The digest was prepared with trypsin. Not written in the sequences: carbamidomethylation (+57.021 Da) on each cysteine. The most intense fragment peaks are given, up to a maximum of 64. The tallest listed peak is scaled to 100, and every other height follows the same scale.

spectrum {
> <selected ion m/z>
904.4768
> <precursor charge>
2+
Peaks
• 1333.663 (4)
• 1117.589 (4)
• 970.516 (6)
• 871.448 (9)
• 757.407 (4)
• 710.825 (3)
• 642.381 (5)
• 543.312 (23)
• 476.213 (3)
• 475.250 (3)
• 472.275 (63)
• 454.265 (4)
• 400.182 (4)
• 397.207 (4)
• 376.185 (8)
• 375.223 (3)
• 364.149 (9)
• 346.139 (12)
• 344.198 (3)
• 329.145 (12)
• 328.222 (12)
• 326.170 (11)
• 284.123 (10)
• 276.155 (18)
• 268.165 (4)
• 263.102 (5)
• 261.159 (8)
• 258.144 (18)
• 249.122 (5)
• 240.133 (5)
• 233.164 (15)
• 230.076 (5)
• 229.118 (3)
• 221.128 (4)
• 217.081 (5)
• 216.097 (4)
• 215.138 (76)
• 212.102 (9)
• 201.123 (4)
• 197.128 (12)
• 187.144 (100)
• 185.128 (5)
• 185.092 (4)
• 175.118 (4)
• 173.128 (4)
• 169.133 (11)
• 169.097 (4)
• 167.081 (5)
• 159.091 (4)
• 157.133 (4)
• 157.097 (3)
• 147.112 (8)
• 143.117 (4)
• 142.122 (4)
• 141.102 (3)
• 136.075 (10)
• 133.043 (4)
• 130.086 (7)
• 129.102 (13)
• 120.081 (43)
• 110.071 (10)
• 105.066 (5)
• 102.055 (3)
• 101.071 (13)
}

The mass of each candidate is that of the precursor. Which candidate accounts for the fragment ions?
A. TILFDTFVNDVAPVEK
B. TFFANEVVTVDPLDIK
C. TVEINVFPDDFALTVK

Which one? A, TILFDTFVNDVAPVEK.

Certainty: 0.99
Labelled peaks:
imm(E): 102.055
imm(F): 120.081
y1-H2O: 129.102
y1-NH3: 130.086
AP-CO internal: 141.102
y1: 147.112
AP internal: 169.097
a2: 187.144
b2-H2O: 197.128
VE-CO internal: 201.123
b2: 215.138
DT internal: 217.081
TF-CO internal: 221.128
VE internal: 229.118
ND internal: 230.076
LF-CO internal: 233.164
TF internal: 249.122
y2-H2O: 258.144
LF internal: 261.159
FD internal: 263.102
VAP internal: 268.165
y2: 276.155
PVE internal: 326.170
b3: 328.222
VND internal: 329.145
FDT-H2O internal: 346.139
FDT internal: 364.149
y3: 375.223
LFD internal: 376.185
APVE internal: 397.207
NDVA internal: 400.182
y4-H2O: 454.265
y4: 472.275
FVND internal: 476.213
y5: 543.312
y6: 642.381
y7: 757.407
y8: 871.448
y9: 970.516
y10: 1117.589
y12: 1333.663